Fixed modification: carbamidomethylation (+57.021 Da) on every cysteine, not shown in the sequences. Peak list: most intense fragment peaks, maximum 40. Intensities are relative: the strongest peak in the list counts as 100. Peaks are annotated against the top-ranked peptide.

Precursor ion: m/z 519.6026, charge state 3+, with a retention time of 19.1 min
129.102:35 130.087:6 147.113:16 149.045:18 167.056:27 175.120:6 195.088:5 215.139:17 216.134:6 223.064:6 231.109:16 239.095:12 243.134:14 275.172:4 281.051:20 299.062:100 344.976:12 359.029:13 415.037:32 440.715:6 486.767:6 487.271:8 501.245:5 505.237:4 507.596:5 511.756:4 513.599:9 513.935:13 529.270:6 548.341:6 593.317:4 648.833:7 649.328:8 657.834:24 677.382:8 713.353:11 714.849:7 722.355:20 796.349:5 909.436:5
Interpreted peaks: 147.113 is y(1) +K, 548.341 is y(5), 677.382 is y(6) +E, 529.270 is y(9)^2 +HNE, 593.317 is y(10)^2 +K, 657.834 is y(11)^2 +E, 722.355 is y(12)^2 +E, 243.134 is b(2) +LE, 440.715 is b(7)^2, 505.237 is b(8)^2 +E, 129.102 is y(1)-H2O, 130.087 is y(1)-NH3, 648.833 is y(11)-H2O^2, 649.328 is y(11)-NH3^2, 713.353 is y(12)-H2O^2, 215.139 is a(2), 513.599 is precursor-H2O^3, 513.935 is precursor-NH3^3
Likeliest peptide: LEEKHNEESVSKK
Probability: 99%
Mods: none
Monoisotopic mass: 1555.7842 Da
Intensity explained: 40%
Source protein: Early endosome antigen 1 (EEA1, Q15075)
Residues: 321-333
Taxon: Homo sapiens
Observed mass: 1555.786 Da
Stretches of unproven order: H5-E7, S9-K12

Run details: The sample was taken from Homo sapiens. Frag. method: HCD.